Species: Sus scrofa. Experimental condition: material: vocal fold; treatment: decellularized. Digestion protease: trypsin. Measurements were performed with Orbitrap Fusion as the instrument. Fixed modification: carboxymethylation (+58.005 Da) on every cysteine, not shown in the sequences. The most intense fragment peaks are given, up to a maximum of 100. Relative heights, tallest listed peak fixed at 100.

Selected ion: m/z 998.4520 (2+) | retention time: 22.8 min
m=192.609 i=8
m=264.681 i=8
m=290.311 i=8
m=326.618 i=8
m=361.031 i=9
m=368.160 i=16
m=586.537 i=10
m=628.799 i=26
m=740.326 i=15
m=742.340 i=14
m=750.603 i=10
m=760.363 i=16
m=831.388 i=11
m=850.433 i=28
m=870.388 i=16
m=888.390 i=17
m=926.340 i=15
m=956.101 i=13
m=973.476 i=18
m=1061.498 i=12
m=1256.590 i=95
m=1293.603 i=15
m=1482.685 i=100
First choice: GAAGEQPEPGEAAAGGAAEEAR
Certainty: 0.90
Close rivals: none in contention
Modifications: none | Molecular formula: C80H126N26O34 | Calculated monoisotopic mass: 1994.8930 Da | Mass error: -1.8 ppm | Explained intensity: 67% | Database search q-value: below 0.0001 | Precursor neutral mass: 1994.889 Da
Peak labels: 368.160 = b5-H2O+, 628.799 = y14++, 740.326 = b8+, 742.340 = y8-H2O+, 760.363 = y8+, 831.388 = y9+, 870.388 = y18++, 973.476 = y11+, 1256.590 = y14+, 1482.685 = y16+